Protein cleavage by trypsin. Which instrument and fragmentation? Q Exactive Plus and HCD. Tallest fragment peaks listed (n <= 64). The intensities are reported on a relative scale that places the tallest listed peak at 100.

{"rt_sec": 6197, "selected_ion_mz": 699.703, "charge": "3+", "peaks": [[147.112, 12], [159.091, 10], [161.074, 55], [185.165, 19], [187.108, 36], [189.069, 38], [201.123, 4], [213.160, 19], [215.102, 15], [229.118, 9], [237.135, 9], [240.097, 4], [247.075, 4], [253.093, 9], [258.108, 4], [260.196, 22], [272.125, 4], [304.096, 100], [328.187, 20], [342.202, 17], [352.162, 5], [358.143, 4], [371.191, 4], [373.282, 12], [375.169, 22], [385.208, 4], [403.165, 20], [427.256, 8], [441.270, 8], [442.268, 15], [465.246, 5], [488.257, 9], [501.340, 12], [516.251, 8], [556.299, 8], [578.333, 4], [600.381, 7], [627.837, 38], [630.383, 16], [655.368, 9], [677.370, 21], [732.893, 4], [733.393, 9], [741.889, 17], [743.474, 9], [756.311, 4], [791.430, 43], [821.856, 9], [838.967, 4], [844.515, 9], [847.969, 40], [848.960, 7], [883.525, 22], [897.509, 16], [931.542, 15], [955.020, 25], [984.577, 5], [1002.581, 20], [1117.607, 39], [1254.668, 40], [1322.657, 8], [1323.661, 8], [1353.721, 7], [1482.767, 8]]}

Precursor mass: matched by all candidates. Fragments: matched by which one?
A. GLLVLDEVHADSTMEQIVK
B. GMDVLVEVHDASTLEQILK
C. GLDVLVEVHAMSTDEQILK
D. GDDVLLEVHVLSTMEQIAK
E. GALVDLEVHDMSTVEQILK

It's B: GMDVLVEVHDASTLEQILK. Per candidate, the matched b and y ions number 1 for A, 24 for B, 6 for C, 1 for D and 5 for E.

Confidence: secure
Ions assigned:
147.112	y(1)
260.196	y(2)
373.282	y(3)
501.340	y(4)
630.383	y(5)
743.474	y(6)
844.515	y(7)
931.542	y(8)
1002.581	y(9)
1117.607	y(10)
1254.668	y(11)
627.837	y(11)^2+
1353.721	y(12)
677.370	y(12)^2+
1482.767	y(13)
741.889	y(13)^2+
791.430	y(14)^2+
847.969	y(15)^2+
897.509	y(16)^2+
955.020	y(17)^2+
189.069	b(2)
304.096	b(3)
403.165	b(4)
516.251	b(5)
984.577	y(9)-H2O
732.893	y(13)-H2O^2+
838.967	y(15)-H2O^2+
161.074	a(2)
375.169	a(4)
488.257	a(5)
185.165	VL-CO internal
187.108	DV-CO internal
201.123	VE-CO internal
213.160	VL internal
215.102	DV internal
229.118	VE internal
237.135	VH internal
240.097	EQ-H2O internal
247.075	MD internal
253.093	HD internal
258.108	EQ internal
328.187	DVL internal
342.202	LVE internal
352.162	VHD internal
371.191	LEQ internal
427.256	DVLV internal
441.270	VLVE internal
465.246	VEVH internal